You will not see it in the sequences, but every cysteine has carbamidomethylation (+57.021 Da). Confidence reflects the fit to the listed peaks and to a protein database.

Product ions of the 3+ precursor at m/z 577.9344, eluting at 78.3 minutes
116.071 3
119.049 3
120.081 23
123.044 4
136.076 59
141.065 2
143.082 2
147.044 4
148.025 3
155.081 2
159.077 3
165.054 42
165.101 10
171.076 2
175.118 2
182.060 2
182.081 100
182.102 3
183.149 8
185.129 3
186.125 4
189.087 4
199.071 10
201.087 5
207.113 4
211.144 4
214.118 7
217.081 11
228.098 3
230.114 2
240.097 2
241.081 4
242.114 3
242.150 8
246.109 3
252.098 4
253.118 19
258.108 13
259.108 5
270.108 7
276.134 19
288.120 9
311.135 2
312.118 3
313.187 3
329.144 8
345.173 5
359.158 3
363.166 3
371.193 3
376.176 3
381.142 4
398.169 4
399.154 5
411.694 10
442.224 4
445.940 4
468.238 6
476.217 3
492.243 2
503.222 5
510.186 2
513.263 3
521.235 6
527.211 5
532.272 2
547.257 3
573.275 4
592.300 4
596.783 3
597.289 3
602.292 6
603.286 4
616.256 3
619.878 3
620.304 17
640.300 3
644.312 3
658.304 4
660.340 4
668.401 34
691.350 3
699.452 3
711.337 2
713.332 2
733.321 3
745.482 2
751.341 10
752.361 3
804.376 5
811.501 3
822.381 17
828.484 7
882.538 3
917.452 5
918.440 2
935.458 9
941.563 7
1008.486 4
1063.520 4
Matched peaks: 182.081 is y1+ +Y; 253.118 is y2+ +A; 276.134 is b2+ +FQ; 363.166 is b3+ +S; 521.235 is b5+ +SA; 620.304 is b6+ +V; 751.341 is b7+ +M; 822.381 is b8+ +A; 935.458 is b9+ +L; 1063.520 is b10+ +Q; 259.108 is b2-NH3+; 503.222 is b5-H2O+; 602.292 is b6-H2O+; 804.376 is b8-H2O+; 917.452 is b9-H2O+; 918.440 is b9-NH3+; 141.065 is internal-SA-H2O; 159.077 is internal-SA; 185.129 is internal-AL; 189.087 is internal-SE-CO; 199.071 is internal-SE-H2O; 201.087 is internal-EA; 217.081 is internal-SE; 228.098 is internal-SSA-H2O; 230.114 is internal-QE-CO; 240.097 is internal-QE-H2O; 242.150 is internal-LQ; 246.109 is internal-SSA; 258.108 is internal-QE; 270.108 is internal-EAS-H2O; 288.120 is internal-EAS; 311.135 is internal-QEA-H2O; 313.187 is internal-ALQ; 329.144 is internal-QEA; 359.158 is internal-ASEA; 371.193 is internal-LQE; 120.081 is imm. F; 136.076 is imm. Y
Interpretation: FQSSAVMALQEASEAY - confident, 99%
Mods: none
Calculated mass: 1730.7822 Da
Intensity explained: 58%
Bond coverage: 10 of 15
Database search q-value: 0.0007
From protein: Histone H3 (H3c13, A6KLN8)
Species: Rattus norvegicus

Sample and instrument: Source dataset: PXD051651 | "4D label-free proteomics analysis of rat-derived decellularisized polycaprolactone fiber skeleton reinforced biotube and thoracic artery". The origin of the sample is Rattus norvegicus. Sample details: material: decellularized polycaprolactone fiber reinforced biotube. Protein digestion was performed with trypsin. These are HCD spectra acquired on Orbitrap Fusion.